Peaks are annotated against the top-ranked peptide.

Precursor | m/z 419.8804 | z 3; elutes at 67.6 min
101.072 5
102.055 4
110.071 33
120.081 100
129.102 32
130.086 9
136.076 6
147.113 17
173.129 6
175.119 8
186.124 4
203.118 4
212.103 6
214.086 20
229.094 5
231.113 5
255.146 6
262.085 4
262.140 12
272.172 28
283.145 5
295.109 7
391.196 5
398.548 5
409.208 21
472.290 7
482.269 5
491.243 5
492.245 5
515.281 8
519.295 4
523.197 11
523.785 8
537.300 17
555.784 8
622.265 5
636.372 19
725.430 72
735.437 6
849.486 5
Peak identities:
y1 +K 147.11
y2 +D 262.14
y3 +F 409.21
y4 +K 537.30
y5 +V 636.37
y6 +V 735.44
y7 +N 849.49
y8++ +N 482.27
y9++ +M[+15.9949] 555.78
b2 +FM[+15.9949] 295.11
b4 +NN 523.20
b5 +V 622.27
y1-H2O 129.10
y1-NH3 130.09
y3-H2O 391.20
y4-H2O 519.30
y9-CH4SO++ 523.79
b2-CH4SO 231.11
parent-CH4SO+++ 398.55
internal-NN 229.09
internal-M[+15.9949]N 262.09
immonium F 120.08
Top hit: FM[+15.9949]NNVVKFDK (99%)
Modifications: oxidation on M2 | Elemental formula: C57H88N14O16S | Intensity explained: 57% | Cleavages seen: 9 of 9 | Source protein: D-lactate dehydrogenase [cytochrome] 1, mitochondrial (DLD1, P32891) | Position in protein: 206-215 | Order taken from the database: none

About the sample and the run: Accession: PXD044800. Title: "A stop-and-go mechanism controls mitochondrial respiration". Species of origin: Saccharomyces cerevisiae. Experimental condition: material: mitochondria. Enzymatic digestion was performed using trypsin. The spectra were recorded on Orbitrap Exploris 480.